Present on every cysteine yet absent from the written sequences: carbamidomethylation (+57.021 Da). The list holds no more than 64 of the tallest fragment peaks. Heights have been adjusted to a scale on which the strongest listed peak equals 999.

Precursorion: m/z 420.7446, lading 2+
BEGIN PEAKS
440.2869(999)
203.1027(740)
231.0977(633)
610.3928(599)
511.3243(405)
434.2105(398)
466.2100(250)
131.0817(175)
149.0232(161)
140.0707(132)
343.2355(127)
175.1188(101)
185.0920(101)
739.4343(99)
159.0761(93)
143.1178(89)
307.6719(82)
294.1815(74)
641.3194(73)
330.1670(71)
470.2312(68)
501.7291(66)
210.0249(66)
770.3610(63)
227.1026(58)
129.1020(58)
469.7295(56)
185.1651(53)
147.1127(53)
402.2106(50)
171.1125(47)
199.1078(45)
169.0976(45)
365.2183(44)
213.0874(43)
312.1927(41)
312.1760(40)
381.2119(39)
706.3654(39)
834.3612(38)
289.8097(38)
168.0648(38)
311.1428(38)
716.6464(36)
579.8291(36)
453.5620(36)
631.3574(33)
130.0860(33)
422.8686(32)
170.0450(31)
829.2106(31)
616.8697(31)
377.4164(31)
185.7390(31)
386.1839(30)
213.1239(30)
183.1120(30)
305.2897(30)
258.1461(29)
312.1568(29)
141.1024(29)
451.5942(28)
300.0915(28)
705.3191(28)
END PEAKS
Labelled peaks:
440.2869 y4
203.1027 a2
231.0977 b2
610.3928 y6
511.3243 y5
343.2355 y3
739.4343 y7
143.1178 int(VA-CO)
294.1815 int(PPV)
330.1670 b3
129.1020 y1-H2O
147.1127 y1
171.1125 int(VA)
169.0976 int(AP)
365.2183 int(VAPP)
213.0874 b2-H2O
130.0860 y1-NH3
312.1568 b3-H2O
141.1024 int(AP-CO)
Ranking:
- TEVAPPVK, probability 99%
Elemental formula: C38H65N9O12
Monoisotopic mass: 839.4753 Da
Matched intensity: 59%
Cleavages seen: 6 of 7
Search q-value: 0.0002
Observed mass: 839.475 Da
Order not shown by the fragments: P6-V7

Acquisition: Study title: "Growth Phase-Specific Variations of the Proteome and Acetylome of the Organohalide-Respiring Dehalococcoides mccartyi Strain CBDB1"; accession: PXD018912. Source organism: Dehalococcoides mccartyi CBDB1. Sample details: strain: CBDB1; material: cells; medium: carbonate-buffered synthetic medium with acetate, hydrogen and 1,2,3-trichlorobenzene. Proteins were proteolysed with trypsin.